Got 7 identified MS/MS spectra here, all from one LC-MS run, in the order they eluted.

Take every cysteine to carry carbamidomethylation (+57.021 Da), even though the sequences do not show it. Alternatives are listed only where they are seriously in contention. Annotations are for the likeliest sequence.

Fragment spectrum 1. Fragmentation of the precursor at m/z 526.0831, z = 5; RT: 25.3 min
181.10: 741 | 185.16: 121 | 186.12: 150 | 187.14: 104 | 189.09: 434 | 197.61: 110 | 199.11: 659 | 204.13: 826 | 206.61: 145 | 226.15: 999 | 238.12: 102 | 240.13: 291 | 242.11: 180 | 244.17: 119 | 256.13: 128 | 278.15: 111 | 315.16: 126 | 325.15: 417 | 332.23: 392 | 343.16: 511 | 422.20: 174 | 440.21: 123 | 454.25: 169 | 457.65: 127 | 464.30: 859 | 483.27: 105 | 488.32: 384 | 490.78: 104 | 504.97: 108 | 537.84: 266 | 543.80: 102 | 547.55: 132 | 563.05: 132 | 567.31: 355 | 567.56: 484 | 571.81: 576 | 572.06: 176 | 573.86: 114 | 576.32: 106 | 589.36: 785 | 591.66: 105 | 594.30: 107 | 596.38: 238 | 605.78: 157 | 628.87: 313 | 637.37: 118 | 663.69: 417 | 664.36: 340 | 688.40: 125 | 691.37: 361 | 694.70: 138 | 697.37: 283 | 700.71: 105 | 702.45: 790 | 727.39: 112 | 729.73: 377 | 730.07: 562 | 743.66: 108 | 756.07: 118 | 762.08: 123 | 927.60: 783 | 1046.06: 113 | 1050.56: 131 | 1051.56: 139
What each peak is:
- y2, 204.13
- y3, 332.23
- y5, 488.32
- y6, 589.36
- y7, 702.45
- y9, 927.60
- y9++, 464.30
- y10++, 537.84
- y16+++, 591.66
- y18+++, 663.69
- y19+++, 697.37
- y20+++, 729.73
- y21+++, 762.08
- b3, 242.11
- b4, 343.16
- b5, 440.21
- y2-H2O, 186.12
- y12-NH3++, 628.87
- b4-H2O, 325.15
- b5-H2O, 422.20
- a4, 315.16
- int. PT-H2O, 181.10
- int. TS, 189.09
- int. PT, 199.11
- int. PK, 226.15
- int. GPT-H2O, 238.12
- int. GPT, 256.13
- y20+++ isotope, 730.07
Top candidate: SGPTPPTSENEQKQAFPKLTGVKGK, almost certain
PTMs: none
Share of listed intensity explained: 66%
Protein: FYN-binding protein 1 (FYB1, O15117)
Species: Homo sapiens

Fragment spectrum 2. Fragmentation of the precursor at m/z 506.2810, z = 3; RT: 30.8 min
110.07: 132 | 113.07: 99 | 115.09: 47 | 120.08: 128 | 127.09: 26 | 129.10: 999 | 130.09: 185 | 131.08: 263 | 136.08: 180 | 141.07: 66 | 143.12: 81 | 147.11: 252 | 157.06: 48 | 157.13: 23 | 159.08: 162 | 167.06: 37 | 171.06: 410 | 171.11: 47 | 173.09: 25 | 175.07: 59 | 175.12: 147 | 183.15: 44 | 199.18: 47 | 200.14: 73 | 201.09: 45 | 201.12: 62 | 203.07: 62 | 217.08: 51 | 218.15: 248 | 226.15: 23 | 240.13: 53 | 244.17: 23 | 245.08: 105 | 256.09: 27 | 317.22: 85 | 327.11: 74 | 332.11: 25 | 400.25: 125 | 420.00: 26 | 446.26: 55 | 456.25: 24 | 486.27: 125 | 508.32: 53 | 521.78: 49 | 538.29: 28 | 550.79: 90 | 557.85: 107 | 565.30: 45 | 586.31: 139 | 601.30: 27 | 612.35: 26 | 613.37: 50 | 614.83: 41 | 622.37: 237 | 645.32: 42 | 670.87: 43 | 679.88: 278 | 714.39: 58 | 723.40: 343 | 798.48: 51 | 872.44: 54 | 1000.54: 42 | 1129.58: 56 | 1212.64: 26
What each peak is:
- y1, 147.11
- y2, 218.15
- y3, 317.22
- y4, 446.26
- y9++, 508.32
- y10++, 557.85
- y11++, 622.37
- y12++, 679.88
- y13++, 723.40
- b2, 159.08
- b8, 872.44
- y1-H2O, 129.10
- y1-NH3, 130.09
- y2-H2O, 200.14
- y2-NH3, 201.12
- y11-H2O++, 613.37
- y12-H2O++, 670.87
- y13-H2O++, 714.39
- b2-H2O, 141.07
- b3-H2O, 256.09
- a2, 131.08
- int. SDE, 332.11
Top candidate: ASDEVTRLAKEVAK, almost certain
PTMs: none
Share of listed intensity explained: 56%
Protein: Vinculin (VCL, P18206)
Species: Homo sapiens

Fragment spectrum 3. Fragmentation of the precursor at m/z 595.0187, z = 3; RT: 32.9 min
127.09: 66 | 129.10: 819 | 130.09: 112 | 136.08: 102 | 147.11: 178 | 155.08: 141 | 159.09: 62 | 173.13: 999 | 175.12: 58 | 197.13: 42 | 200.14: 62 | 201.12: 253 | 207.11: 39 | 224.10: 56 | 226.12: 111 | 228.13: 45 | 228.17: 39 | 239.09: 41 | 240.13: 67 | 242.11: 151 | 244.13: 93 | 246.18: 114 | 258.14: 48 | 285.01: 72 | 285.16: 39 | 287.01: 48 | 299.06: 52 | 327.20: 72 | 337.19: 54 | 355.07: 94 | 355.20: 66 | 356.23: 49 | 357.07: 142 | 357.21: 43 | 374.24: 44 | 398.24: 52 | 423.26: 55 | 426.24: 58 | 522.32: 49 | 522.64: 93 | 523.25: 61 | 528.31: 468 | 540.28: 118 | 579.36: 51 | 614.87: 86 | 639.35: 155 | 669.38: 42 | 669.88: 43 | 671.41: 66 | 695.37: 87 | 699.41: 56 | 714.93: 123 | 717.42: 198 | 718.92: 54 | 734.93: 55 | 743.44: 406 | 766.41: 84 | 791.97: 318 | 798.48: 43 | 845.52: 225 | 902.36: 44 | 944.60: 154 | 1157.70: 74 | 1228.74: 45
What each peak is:
- y1, 147.11
- y2, 246.18
- y3, 374.24
- y6, 717.42
- y7, 845.52
- y7++, 423.26
- y10, 1157.70
- y10++, 579.36
- y11, 1228.74
- y11++, 614.87
- y12++, 671.41
- y13++, 714.93
- y14++, 743.44
- y15++, 791.97
- y15+++, 528.31
- b2, 201.12
- b4, 355.20
- y1-H2O, 129.10
- y1-NH3, 130.09
- y2-H2O, 228.17
- y3-H2O, 356.23
- y3-NH3, 357.21
- y6-H2O, 699.41
- y14-NH3++, 734.93
- b4-H2O, 337.19
- a2, 173.13
- a4, 327.20
- int. PG-CO, 127.09
- int. PG, 155.08
- int. QV-CO, 200.14
- int. PGS-H2O, 224.10
- int. QV, 228.13
- int. GSL-H2O, 240.13
- int. PGS, 242.11
- int. GSL, 258.14
- int. ANV, 285.16
- int. LANV, 398.24
- int. PGSLAN, 540.28
Top candidate: SLPGSLANVVKSQKQVK, almost certain
PTMs: none
Share of listed intensity explained: 75%
Protein: Multimerin-1 (MMRN1, Q13201)
Species: Homo sapiens

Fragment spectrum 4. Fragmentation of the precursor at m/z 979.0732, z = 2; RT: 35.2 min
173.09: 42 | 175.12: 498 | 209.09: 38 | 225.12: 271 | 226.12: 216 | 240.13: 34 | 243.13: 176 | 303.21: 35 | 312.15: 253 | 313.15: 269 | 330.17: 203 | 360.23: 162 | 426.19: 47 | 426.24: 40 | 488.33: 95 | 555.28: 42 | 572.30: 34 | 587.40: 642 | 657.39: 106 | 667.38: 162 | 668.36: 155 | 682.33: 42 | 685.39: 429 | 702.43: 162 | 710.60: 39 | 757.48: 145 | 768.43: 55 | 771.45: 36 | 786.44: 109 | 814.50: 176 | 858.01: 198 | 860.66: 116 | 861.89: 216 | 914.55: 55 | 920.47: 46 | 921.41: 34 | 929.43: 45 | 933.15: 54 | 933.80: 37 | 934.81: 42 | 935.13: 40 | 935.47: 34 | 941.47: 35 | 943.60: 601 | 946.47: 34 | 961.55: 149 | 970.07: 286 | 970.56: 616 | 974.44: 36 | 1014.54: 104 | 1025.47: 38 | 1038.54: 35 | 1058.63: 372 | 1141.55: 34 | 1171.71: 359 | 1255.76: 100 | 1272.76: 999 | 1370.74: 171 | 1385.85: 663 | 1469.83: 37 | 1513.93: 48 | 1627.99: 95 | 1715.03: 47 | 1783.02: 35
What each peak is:
- y1, 175.12
- y2, 303.21
- y3, 360.23
- y4, 488.33
- y5, 587.40
- y6, 702.43
- y8, 943.60
- y9, 1058.63
- y10, 1171.71
- y11, 1272.76
- y12, 1385.85
- y13, 1513.93
- y13++, 757.48
- y14, 1627.99
- y14++, 814.50
- y15, 1715.03
- y15++, 858.01
- y16++, 914.55
- b2, 243.13
- b3, 330.17
- b5, 572.30
- b6, 685.39
- b7, 786.44
- b9, 1014.54
- b12, 1370.74
- b13, 1469.83
- b16, 1783.02
- y11-NH3, 1255.76
- b2-H2O, 225.12
- b3-H2O, 312.15
- b4-H2O, 426.19
- b5-NH3, 555.28
- b6-H2O, 667.38
- b6-NH3, 668.36
- b7-H2O, 768.43
- a6, 657.39
- precursor-H2O++, 970.07
- precursor-NH3++, 970.56
Top candidate: (+42.01)-SLSNKLTLDKLDVKGKR, almost certain
PTMs: acetylation on the N-terminus
Share of listed intensity explained: 83%
Protein: Phosphoglycerate kinase 1 (PGK1, P00558)
Species: Homo sapiens

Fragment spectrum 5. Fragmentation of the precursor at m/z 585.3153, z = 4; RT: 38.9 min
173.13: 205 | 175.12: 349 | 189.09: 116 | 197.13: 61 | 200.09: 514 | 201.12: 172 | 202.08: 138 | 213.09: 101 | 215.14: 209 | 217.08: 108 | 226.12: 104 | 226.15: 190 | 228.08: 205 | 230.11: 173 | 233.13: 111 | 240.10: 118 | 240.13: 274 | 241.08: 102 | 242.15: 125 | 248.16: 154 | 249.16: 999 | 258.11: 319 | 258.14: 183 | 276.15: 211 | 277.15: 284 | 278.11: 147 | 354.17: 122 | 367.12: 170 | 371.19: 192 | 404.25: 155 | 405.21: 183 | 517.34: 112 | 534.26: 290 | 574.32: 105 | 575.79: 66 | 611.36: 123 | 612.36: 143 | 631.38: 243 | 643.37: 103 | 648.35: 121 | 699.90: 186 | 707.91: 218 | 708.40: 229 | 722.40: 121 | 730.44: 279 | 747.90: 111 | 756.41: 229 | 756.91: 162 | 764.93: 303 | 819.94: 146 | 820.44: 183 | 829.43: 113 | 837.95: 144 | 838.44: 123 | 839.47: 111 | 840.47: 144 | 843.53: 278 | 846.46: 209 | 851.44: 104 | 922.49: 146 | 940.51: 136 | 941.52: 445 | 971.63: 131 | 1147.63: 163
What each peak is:
- y2, 276.15
- y3, 404.25
- y4, 517.34
- y5, 631.38
- y6, 730.44
- y7, 843.53
- y8, 971.63
- y12++, 707.91
- y13++, 764.93
- y14++, 846.46
- b2, 277.15
- b3, 405.21
- b4, 534.26
- y2-H2O, 258.14
- y13-NH3++, 756.41
- y14-NH3++, 837.95
- a2, 249.16
- int. LQE, 371.19
- y12++ isotope, 708.40
Top candidate: YLQEIYNSNNQKIVNLKEK, almost certain
PTMs: none
Share of listed intensity explained: 40%
Protein: Fibrinogen gamma chain (FGG, P02679)
Species: Homo sapiens

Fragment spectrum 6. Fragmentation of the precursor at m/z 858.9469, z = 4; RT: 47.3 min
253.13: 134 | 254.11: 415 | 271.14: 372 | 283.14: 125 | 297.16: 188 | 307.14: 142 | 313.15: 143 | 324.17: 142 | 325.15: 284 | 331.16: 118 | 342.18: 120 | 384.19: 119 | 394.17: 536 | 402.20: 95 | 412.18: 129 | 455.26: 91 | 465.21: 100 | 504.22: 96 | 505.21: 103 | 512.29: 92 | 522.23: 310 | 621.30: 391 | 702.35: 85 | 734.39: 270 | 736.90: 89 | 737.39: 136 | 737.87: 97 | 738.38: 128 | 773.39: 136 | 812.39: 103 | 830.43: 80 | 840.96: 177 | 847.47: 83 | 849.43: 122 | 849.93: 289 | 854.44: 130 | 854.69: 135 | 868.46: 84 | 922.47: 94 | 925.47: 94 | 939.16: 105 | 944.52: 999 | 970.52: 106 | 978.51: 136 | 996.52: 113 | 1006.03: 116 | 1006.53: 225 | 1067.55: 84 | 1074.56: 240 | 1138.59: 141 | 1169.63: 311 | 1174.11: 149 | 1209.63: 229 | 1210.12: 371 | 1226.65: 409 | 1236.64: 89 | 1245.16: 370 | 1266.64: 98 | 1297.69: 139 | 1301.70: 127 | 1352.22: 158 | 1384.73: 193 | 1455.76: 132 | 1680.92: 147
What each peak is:
- y2, 307.14
- y3, 394.17
- y4, 522.23
- y5, 621.30
- y6, 734.39
- y7, 847.47
- y8, 944.52
- y10, 1169.63
- y11, 1226.65
- y12, 1297.69
- y13, 1384.73
- y14, 1455.76
- y16, 1680.92
- y16++, 840.96
- y19++, 970.52
- y20++, 1006.03
- y21++, 1074.56
- y22++, 1138.59
- y23++, 1174.11
- y24++, 1209.63
- y25++, 1245.16
- y25+++, 830.43
- y26++, 1301.70
- y27++, 1352.22
- b3, 271.14
- b4, 342.18
- y4-H2O, 504.22
- y4-NH3, 505.21
- y25-NH3++, 1236.64
- b3-H2O, 253.13
- b3-NH3, 254.11
- b4-H2O, 324.17
- b4-NH3, 325.15
- b5-NH3, 412.18
- b9-H2O, 812.39
- b10-H2O, 925.47
- b11-H2O, 996.52
- b12-H2O, 1067.55
- b14-H2O, 1266.64
- b15-H2O++, 702.35
- b16-H2O++, 737.87
- b17-H2O++, 773.39
- precursor-NH3++++, 854.44
- int. GPQ, 283.14
- int. SAGP, 313.15
- int. TQT, 331.16
- int. ATQT, 402.20
- b16-H2O++ isotope, 738.38
- precursor-NH3++++ isotope, 854.69
- y20++ isotope, 1006.53
Top candidate: QAAASATQTIAAAQHAASTPKASAGPQPLLVQSCK as its M+1 isotope, highly likely
PTMs: only the fixed ones
Share of listed intensity explained: 83%
Protein: Talin-1 (TLN1, Q9Y490)
Species: Homo sapiens

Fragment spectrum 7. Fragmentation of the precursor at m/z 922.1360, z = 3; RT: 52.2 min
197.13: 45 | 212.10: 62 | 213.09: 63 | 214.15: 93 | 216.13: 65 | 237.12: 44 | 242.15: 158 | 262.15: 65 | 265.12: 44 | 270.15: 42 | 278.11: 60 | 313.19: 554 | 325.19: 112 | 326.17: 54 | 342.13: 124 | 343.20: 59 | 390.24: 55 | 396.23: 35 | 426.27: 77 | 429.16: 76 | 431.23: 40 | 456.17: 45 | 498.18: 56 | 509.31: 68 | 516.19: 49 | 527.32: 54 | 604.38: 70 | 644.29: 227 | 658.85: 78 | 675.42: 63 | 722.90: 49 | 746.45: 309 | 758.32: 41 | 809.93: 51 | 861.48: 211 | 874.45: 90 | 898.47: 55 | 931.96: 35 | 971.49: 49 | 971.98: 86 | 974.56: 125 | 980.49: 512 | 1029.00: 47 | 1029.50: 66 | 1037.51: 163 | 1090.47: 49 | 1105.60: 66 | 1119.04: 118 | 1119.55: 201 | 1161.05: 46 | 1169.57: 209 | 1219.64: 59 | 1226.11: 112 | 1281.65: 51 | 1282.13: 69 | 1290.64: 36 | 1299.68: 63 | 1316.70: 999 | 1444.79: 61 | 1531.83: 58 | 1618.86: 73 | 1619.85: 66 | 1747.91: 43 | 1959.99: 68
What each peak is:
- y2, 262.15
- y3, 390.24
- y5, 604.38
- y6, 675.42
- y7, 746.45
- y8, 861.48
- y9, 974.56
- y10, 1105.60
- y11, 1219.64
- y12, 1316.70
- y12++, 658.85
- y13, 1444.79
- y13++, 722.90
- y14, 1531.83
- y15, 1618.86
- y15++, 809.93
- y16, 1747.91
- y16++, 874.45
- y17++, 931.96
- y18, 1959.99
- y18++, 980.49
- y19++, 1037.51
- y20++, 1119.04
- y21++, 1169.57
- y22++, 1226.11
- b3, 313.19
- b4, 426.27
- b5, 527.32
- y12-NH3, 1299.68
- y18-H2O++, 971.49
- y18-NH3++, 971.98
- y19-NH3++, 1029.00
- y21-NH3++, 1161.05
- b5-H2O, 509.31
- int. NP, 212.10
- int. PD, 213.09
- int. IQ-CO, 214.15
- int. SK, 216.13
- int. TY-CO, 237.12
- int. IQ, 242.15
- int. TY, 265.12
- int. YN, 278.11
- int. QLT-H2O, 325.19
- int. PDE, 342.13
- int. QLT, 343.20
- int. PDES, 429.16
- int. NPDE, 456.17
- int. PDESS, 516.19
- int. PDESSK, 644.29
- y19-NH3++ isotope, 1029.50
- y20++ isotope, 1119.55
Top candidate: AIQLTYNPDESSKPNMIDAATLKSR as its M+1 isotope, highly likely
PTMs: none
Share of listed intensity explained: 91%
Protein: Fibrinogen gamma chain (FGG, P02679)
Species: Homo sapiens

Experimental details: Origin (species): Homo sapiens. The sample: clinical group: rheumatoid arthritis; material: CD14+ monocytes; method: LC-MS/MS Q Exactive. Digestion protease: trypsin. Fragmented using HCD.